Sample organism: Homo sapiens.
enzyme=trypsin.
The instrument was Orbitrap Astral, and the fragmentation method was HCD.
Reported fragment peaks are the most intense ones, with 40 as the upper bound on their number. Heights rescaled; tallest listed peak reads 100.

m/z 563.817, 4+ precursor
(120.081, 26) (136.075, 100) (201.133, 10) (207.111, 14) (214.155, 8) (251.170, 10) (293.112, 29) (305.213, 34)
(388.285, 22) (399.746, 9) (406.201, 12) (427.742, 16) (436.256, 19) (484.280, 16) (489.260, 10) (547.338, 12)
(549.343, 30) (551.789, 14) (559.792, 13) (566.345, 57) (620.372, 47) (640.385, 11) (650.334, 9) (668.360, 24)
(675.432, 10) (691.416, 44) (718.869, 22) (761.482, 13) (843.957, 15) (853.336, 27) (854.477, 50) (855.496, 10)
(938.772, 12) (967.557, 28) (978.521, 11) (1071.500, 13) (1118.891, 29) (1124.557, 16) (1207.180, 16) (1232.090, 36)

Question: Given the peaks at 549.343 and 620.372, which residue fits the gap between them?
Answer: The gap is 71.029, which matches alanine (A), residue mass 71.037.

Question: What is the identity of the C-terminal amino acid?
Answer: Aspartate (D)

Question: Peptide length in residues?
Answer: The peptide is 14 residues long.

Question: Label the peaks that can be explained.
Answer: 566.345 -> y2; 436.256 -> b1; 549.343 -> b2; 620.372 -> b3; 691.416 -> b4; 854.477 -> b5; 967.557 -> b6; 843.957 -> y12-NH3²⁺; 293.112 -> int. YE; 761.482 -> int. SQLK[TMTpro]; 136.075 -> immonium Y; 305.213 -> cleaved tag

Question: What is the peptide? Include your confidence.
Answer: [TMTpro]-MLAAYLYEVSQLK[TMTpro]D - 0.99

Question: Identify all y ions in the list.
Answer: y2.